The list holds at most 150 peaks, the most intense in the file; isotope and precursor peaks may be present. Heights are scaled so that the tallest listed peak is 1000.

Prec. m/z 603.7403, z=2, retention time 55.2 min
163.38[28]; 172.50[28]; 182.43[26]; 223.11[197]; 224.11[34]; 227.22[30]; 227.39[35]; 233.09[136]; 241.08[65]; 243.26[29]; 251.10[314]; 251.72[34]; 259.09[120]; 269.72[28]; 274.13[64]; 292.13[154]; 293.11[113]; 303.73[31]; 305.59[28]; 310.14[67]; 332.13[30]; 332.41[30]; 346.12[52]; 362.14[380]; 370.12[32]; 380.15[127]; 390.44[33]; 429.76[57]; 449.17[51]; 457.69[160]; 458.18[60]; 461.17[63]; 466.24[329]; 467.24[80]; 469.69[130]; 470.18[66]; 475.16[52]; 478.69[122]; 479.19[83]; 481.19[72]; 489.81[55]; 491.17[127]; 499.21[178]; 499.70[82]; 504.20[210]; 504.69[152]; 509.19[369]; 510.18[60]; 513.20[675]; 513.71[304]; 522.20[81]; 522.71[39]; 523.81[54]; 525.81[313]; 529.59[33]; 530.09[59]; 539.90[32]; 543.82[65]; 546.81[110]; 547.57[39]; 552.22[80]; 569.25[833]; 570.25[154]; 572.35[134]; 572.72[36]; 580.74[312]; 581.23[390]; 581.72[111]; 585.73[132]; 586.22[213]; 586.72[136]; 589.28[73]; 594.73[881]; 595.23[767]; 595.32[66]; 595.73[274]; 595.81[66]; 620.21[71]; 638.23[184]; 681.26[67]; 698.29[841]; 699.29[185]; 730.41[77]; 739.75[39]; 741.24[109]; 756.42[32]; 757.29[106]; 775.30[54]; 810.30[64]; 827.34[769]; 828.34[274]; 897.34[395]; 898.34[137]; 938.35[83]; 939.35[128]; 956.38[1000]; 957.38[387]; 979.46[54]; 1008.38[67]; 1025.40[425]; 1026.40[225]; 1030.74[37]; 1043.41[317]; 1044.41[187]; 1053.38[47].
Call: YSEEECRQY (almost certain, 99%)
Intensity explained: 72%; Cleavages seen: 8 of 8; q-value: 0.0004; Source protein: Guanine nucleotide-binding protein G(i) subunit alpha-2 (GNAI2, P04899); Position in protein: 61-69; Species: Homo sapiens; Neutral mass: 1205.466 Da; Order taken from the database: none
Peak annotations: 223.11 a2 | 224.11 a2 isotope | 233.09 b2-H2O | 251.10 b2 | 292.13 y2-H2O | 293.11 y2-NH3 | 310.14 y2 | 346.12 int SEE | 362.14 b3-H2O | 380.15 b3 | 449.17 b7++ | 466.24 y3 | 467.24 y3 isotope | 478.69 y7++ | 479.19 y7++ isotope | 491.17 b4-H2O | 504.20 b8-H2O++ | 509.19 b4 | 513.20 b8++ | 513.71 b8++ isotope | 522.20 y8++ | 522.71 y8++ isotope | 552.22 y4-NH3 | 569.25 y4 | 570.25 y4 isotope | 594.73 p-H2O++ | 595.23 p-H2O++ isotope | 595.73 p-H2O++ 2nd isotope | 638.23 b5 | 681.26 y5-NH3 | 698.29 y5 | 699.29 y5 isotope | 741.24 b6 | 827.34 y6 | 828.34 y6 isotope | 897.34 b7 | 898.34 b7 isotope | 939.35 y7-NH3 | 956.38 y7 | 957.38 y7 isotope | 1008.38 b8-NH3 | 1025.40 b8 | 1026.40 b8 isotope | 1043.41 y8 | 1044.41 y8 isotope

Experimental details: The sample was obtained from Homo sapiens. Conditions of this sample: material: peripheral blood mononuclear cells; clinical group: acute myeloid leukemia; extract: HLA-bound peptides (immunoprecipitation). The experiment did not involve protease digestion of the sample. These are CID spectra.